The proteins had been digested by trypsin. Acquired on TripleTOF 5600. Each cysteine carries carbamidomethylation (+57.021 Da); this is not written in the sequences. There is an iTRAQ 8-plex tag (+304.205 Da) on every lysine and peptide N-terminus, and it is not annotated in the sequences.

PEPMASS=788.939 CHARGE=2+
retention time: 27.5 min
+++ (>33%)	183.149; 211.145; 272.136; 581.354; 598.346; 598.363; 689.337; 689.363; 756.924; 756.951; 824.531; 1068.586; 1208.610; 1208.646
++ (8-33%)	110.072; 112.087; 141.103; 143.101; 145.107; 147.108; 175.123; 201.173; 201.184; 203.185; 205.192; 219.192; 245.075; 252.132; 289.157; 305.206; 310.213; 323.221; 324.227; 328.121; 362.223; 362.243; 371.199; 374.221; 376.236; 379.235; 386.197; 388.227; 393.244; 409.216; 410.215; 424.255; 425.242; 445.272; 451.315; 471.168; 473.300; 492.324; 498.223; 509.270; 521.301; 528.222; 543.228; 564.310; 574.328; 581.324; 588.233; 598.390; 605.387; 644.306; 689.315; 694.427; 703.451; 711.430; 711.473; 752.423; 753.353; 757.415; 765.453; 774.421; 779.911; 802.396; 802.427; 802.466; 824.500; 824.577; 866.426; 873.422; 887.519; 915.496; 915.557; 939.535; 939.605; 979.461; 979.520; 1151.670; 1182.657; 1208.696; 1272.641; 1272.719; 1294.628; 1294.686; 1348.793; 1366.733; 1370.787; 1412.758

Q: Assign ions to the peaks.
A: 289.157 (y2); 388.227 (y3); 598.363 (y5); 824.531 (y7); 1068.586 (y9); 509.270 (b2); 753.353 (b4); 866.426 (b5); 979.520 (b6); 272.136 (y2-NH3); 371.199 (y3-NH3); 694.427 (y6-NH3); 689.337 (b4-CH4SO); 112.087 (imm R-NH3)

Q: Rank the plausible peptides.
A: GM(+15.99)EDLIPLVNR
Confidence: high, 99%

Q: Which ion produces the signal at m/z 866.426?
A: mz=866.426; ion=b5; description=the first 5 residues (GMEDL), charge 1+

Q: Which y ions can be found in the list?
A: y2, y3, y5, y7 and y9.

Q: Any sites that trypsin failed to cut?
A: Count: 0.

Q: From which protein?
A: Dynamin-1 (Dnm1, P21575), residues 5 to 15.